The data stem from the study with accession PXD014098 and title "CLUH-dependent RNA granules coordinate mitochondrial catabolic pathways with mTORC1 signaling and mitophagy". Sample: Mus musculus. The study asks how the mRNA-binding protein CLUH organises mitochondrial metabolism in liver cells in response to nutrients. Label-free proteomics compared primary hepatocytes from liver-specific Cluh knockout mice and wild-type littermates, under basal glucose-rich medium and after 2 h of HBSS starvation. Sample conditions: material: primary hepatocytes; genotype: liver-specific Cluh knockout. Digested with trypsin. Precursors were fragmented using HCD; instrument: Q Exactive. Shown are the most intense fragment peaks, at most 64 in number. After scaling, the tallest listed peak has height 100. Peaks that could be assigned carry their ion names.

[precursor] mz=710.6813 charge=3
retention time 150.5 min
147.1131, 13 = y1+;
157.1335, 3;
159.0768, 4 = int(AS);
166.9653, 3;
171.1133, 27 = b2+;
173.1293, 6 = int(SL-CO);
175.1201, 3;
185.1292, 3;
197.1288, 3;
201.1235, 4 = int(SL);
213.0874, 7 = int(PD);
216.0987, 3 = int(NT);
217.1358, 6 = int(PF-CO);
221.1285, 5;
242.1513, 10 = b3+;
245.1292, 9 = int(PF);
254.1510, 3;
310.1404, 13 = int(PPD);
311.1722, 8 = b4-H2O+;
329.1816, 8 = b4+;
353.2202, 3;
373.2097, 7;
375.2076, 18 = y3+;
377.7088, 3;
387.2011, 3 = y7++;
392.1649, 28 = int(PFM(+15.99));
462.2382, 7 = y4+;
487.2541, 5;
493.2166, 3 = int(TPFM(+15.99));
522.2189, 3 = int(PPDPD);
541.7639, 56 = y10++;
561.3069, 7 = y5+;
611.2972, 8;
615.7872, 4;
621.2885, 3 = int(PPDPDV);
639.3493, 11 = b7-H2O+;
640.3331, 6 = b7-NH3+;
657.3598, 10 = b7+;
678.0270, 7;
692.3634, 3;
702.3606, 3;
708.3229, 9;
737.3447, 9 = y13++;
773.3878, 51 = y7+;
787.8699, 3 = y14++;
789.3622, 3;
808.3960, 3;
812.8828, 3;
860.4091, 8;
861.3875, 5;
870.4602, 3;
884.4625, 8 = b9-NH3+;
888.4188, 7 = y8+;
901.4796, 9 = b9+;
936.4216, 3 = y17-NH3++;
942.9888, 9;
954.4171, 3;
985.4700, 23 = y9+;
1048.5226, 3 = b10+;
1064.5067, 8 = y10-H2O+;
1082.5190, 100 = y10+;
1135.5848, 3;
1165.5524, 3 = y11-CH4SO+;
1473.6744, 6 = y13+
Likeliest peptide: AVASLNTPFM(+15.99)PPDPDVSPMK (99%)
Mods: oxidation on M10; Calculated mass: 2129.0173 Da; Intensity explained: 82%; Bond coverage: 14 of 19; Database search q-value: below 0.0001; Protein: Bifunctional epoxide hydrolase 2 (Ephx2, P34914); Protein's organism: Mus musculus; Measured neutral mass: 2129.022 Da